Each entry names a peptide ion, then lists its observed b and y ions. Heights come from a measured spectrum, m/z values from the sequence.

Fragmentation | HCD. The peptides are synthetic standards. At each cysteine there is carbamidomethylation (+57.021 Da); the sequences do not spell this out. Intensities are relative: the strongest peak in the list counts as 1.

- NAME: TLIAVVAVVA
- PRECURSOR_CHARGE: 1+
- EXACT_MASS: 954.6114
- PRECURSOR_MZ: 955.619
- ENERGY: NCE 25
399.260; I=0.111 b4
498.329; I=0.356 b5
597.397; I=0.406 b6
668.434; I=1.000 b7
767.503; I=0.732 b8
866.571; I=0.204 b9

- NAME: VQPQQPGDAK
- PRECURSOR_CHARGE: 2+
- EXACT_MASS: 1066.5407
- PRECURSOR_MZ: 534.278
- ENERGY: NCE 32
228.134; I=0.431 b2
420.714; I=0.584 y8++
487.251; I=0.457 y5
615.310; I=0.096 y6
840.421; I=1.000 y8

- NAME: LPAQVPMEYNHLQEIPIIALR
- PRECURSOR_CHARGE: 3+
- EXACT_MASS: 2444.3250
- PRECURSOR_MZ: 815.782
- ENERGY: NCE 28
175.119; I=0.029 y1
211.144; I=0.083 b2
282.181; I=0.055 b3
288.203; I=0.010 y2
341.734; I=0.010 y6++
359.240; I=0.024 y3
410.240; I=0.172 b4
472.324; I=0.009 y4
509.308; I=0.277 b5
606.361; I=0.006 b6
640.808; I=0.114 b11++
651.898; I=0.039 y11++
682.461; I=0.248 y6
697.350; I=0.061 b12++
708.920; I=0.020 y12++
761.380; I=0.040 b13++
790.451; I=0.033 y13++
795.545; I=0.057 y7
825.901; I=0.082 b14++
854.973; I=0.026 y14++
866.444; I=0.015 b8
882.443; I=0.038 b15++
920.493; I=0.025 y15++
924.588; I=0.070 y8
930.969; I=0.007 b16++
969.019; I=1.000 y16++
987.511; I=0.006 b17++
1018.554; I=0.157 y17++
1052.646; I=0.157 y9
1082.583; I=0.044 y18++
1118.101; I=0.121 y19++
1143.550; I=0.037 b10
1165.730; I=0.052 y10
1302.789; I=0.012 y11
1416.832; I=0.008 y12

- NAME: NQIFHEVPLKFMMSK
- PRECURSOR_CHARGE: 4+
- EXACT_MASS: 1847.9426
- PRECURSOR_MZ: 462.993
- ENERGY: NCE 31
147.113; I=0.129 y1
234.145; I=0.167 y2
243.109; I=0.146 b2
322.151; I=0.093 y5++
327.847; I=0.148 y8+++
356.193; I=0.016 b3
365.185; I=0.205 y3
386.198; I=0.078 y6++
442.740; I=0.054 y7++
449.570; I=0.318 y11+++
483.246; I=0.031 b8++
491.267; I=1.000 y8++
496.226; I=0.236 y4
498.593; I=0.681 y12+++
536.288; I=0.173 y13+++
540.801; I=0.090 y9++
605.322; I=0.092 y10++
643.294; I=0.478 y5
673.852; I=0.260 y11++
747.386; I=0.094 y12++
769.363; I=0.023 b6
771.389; I=0.243 y6
868.431; I=0.018 b7
884.473; I=0.106 y7
981.526; I=0.152 y8

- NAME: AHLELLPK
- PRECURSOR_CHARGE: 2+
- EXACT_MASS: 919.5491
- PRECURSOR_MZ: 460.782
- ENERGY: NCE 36
147.113; I=0.230 y1
209.103; I=0.775 b2
244.166; I=1.000 y2
322.187; I=0.275 b3
357.250; I=0.044 y3
425.263; I=0.086 y7++
451.230; I=0.342 b4
470.334; I=0.033 y4
564.314; I=0.281 b5
599.376; I=0.051 y5
677.398; I=0.073 b6
712.460; I=0.101 y6

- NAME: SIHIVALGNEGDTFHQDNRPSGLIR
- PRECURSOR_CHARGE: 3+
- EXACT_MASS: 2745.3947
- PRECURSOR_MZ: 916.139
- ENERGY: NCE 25
175.119; I=0.143 y1
338.182; I=0.655 b3
451.266; I=0.612 b4
456.772; I=0.088 y8++
550.335; I=0.276 b5
621.372; I=0.304 b6
734.456; I=0.218 b7
770.903; I=0.149 y13++
978.470; I=0.198 y17++
1006.980; I=0.839 y18++
1063.522; I=0.429 y19++
1099.041; I=0.668 y20++
1148.575; I=1.000 y21++
1205.117; I=0.370 y22++

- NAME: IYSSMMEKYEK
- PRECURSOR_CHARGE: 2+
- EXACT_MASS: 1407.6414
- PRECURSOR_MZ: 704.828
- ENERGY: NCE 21
147.113; I=0.125 y1
276.155; I=0.058 y2
277.155; I=0.442 b2
364.187; I=0.141 b3
439.219; I=0.108 y3
566.754; I=0.674 y9++
567.254; I=0.197 b9++
648.286; I=0.586 y10++
827.397; I=0.223 y6
958.437; I=0.136 y7
970.437; I=0.034 b8
1045.469; I=0.210 y8
1132.501; I=1.000 y9
1133.501; I=0.393 b9
1262.543; I=0.167 b10
1295.565; I=0.058 y10

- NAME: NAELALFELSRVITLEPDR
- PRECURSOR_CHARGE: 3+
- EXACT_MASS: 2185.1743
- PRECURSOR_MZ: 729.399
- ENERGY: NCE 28
175.119; I=0.060 y1
186.087; I=0.438 b2
315.130; I=0.374 b3
387.199; I=0.129 y3
428.214; I=0.154 b4
499.251; I=0.140 b5
516.241; I=0.082 y4
549.817; I=0.032 y9++
593.333; I=0.099 y10++
612.335; I=0.062 b6
622.835; I=0.044 b11++
629.325; I=0.091 y5
649.875; I=0.102 y11++
672.370; I=0.017 b12++
714.396; I=0.186 y12++
728.912; I=0.058 b13++
730.373; I=0.312 y6
759.404; I=0.020 b7
779.435; I=0.010 b14++
787.930; I=0.615 y13++
843.457; I=0.149 y7
844.473; I=0.692 y14++
879.991; I=1.000 y15++
936.533; I=0.805 y16++
942.525; I=0.056 y8
1001.054; I=0.701 y17++
1036.573; I=0.043 y18++
1244.663; I=0.021 b11
1343.732; I=0.045 b12

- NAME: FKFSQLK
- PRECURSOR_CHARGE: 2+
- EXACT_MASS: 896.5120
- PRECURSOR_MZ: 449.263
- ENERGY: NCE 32
147.113; I=0.096 y1
260.197; I=0.101 y2
276.171; I=0.118 b2
375.729; I=0.201 y6++
388.255; I=0.036 y3
423.239; I=0.045 b3
475.287; I=0.192 y4
622.356; I=1.000 y5
638.330; I=0.017 b5
750.451; I=0.153 y6

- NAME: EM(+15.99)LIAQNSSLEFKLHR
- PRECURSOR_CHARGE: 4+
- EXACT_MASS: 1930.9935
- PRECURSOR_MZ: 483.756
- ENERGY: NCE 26
175.119; I=0.241 y1
185.124; I=0.155 y4+++
277.085; I=0.049 b2
312.178; I=0.070 y2
350.716; I=0.142 y5++
390.169; I=0.222 b3
415.238; I=0.069 y6++
425.262; I=0.153 y3
471.780; I=0.307 y7++
477.256; I=0.174 y12+++
503.253; I=0.445 b4
515.296; I=0.526 y8++
552.646; I=0.055 y14+++
558.812; I=0.761 y9++
574.291; I=0.351 b5
615.833; I=1.000 y10++
700.425; I=0.162 y5
829.468; I=0.168 y6

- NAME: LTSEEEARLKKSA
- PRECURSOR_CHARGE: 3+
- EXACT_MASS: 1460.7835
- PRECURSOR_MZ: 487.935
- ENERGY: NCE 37
177.087; I=0.496 y2
215.139; I=0.575 b2
305.182; I=0.769 y3
351.735; I=0.021 y6++
387.253; I=0.139 y7++
433.277; I=0.132 y4
451.775; I=0.088 y8++
516.296; I=0.316 y9++
546.361; I=0.033 y5
580.817; I=0.345 y10++
624.333; I=1.000 y11++
674.857; I=0.472 y12++
702.462; I=0.133 y6
773.499; I=0.324 y7
902.542; I=0.316 y8
916.437; I=0.049 b8
1031.584; I=0.438 y9
1160.627; I=0.148 y10
1247.659; I=0.032 y11

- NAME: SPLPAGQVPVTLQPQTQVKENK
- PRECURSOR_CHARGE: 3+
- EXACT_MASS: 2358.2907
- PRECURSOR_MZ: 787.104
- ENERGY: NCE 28
147.113; I=0.062 y1
185.092; I=0.439 b2
261.156; I=0.093 y2
298.176; I=0.450 b3
466.266; I=0.047 b5
518.293; I=0.101 y4
536.293; I=0.556 y9++
600.323; I=0.047 y10++
617.362; I=0.072 y5
651.346; I=0.068 b7
707.388; I=0.078 y12++
750.414; I=0.488 b8
805.449; I=0.377 y14++
846.468; I=0.162 y7
847.467; I=0.042 b9
854.983; I=0.085 y15++
946.536; I=0.130 b10
983.042; I=0.157 y18++
1031.568; I=1.000 y19++
1047.583; I=0.129 b11
1071.579; I=0.990 y9
1088.110; I=0.096 y20++
1199.638; I=0.092 y10
1288.726; I=0.087 b13
1312.722; I=0.064 y11
1413.770; I=0.058 y12
1609.891; I=0.169 y14

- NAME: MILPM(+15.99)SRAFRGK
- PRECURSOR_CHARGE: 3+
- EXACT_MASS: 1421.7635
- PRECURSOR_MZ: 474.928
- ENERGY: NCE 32
147.113; I=0.027 y1
204.134; I=0.009 y2
245.132; I=0.284 b2
358.216; I=0.012 b3
367.725; I=0.006 y6++
411.241; I=0.016 y7++
423.222; I=0.007 b7++
484.758; I=0.032 y8++
507.304; I=0.006 y4
533.285; I=0.759 y9++
578.341; I=0.020 y5
589.827; I=1.000 y10++
646.369; I=0.392 y11++